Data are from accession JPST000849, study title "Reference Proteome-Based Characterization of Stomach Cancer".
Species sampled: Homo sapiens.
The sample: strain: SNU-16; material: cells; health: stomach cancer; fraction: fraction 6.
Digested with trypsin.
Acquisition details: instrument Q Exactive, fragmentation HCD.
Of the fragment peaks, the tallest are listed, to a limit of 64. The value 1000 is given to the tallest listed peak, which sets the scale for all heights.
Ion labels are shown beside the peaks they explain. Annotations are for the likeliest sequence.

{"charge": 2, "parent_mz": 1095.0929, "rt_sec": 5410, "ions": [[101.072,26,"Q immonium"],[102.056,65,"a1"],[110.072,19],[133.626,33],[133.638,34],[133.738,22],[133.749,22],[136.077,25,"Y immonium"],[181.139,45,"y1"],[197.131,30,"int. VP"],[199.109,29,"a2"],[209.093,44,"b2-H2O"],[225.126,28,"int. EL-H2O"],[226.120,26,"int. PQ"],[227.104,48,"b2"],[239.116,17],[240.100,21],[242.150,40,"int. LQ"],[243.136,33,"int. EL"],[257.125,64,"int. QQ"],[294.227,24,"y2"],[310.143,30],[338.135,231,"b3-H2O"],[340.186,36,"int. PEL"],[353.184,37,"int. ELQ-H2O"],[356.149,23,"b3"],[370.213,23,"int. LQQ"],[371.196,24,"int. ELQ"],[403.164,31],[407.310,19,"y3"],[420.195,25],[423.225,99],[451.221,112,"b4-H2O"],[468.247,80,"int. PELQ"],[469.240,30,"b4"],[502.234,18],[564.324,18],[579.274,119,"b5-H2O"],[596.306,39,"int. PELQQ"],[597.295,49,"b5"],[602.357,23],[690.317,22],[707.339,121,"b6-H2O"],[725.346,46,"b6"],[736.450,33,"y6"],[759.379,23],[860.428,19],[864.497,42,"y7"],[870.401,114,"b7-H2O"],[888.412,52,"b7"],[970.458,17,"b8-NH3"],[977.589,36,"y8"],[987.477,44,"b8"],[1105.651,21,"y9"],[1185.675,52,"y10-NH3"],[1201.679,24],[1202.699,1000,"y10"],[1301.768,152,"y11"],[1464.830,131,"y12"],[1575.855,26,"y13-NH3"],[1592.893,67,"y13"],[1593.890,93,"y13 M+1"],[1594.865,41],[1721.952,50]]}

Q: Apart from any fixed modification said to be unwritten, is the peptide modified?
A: Yes, the peptide is modified: a heavy SILAC label on R18.

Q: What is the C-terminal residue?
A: That is arginine (R).

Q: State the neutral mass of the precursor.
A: It comes to 2188.171 Da, via (m/z − 1.00728) × 2.

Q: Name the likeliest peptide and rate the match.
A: EPELQQYVPQLQNNTILR(+6) (0.99)